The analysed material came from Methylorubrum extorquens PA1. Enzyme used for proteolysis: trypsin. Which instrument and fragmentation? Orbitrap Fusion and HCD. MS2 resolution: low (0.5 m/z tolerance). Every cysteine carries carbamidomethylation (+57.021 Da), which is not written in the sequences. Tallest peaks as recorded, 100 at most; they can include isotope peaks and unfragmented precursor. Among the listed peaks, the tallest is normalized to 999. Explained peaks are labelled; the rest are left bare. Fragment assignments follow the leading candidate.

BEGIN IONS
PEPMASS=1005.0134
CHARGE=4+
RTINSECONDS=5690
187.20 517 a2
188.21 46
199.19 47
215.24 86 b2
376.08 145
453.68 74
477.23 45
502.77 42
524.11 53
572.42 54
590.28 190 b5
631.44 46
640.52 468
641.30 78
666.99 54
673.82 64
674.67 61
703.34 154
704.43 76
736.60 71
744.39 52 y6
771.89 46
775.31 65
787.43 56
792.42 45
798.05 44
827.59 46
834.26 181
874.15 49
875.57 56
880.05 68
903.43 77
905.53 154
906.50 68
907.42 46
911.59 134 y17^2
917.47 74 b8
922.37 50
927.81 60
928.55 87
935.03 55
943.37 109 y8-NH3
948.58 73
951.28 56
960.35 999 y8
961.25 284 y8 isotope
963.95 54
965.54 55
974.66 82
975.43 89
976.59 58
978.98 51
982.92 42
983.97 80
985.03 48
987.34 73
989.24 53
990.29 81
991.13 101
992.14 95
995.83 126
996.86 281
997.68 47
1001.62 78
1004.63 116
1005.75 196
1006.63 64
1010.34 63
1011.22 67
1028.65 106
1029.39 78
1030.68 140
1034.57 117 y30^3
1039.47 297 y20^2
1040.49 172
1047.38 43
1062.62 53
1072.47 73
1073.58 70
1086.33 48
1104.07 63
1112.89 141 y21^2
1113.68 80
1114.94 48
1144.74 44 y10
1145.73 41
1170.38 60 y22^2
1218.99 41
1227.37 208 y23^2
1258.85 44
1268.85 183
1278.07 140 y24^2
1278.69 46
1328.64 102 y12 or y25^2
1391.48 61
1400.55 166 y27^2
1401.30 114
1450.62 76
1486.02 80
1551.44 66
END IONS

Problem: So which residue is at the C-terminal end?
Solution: The residue is arginine (R).

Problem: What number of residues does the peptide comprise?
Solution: Number of residues: 38.

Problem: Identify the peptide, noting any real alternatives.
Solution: TIPYDTLIMAVGSTTNDFGTPGVAEHAIALDTKEQALR
Conf.: 98%

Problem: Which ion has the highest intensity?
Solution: m/z 960.35 = y8; the last 8 residues (DTKEQALR), charge 1+.

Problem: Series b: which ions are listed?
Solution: b2, b5 and b8.

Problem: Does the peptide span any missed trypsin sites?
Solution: No cut occurred after K33, so the count is 1.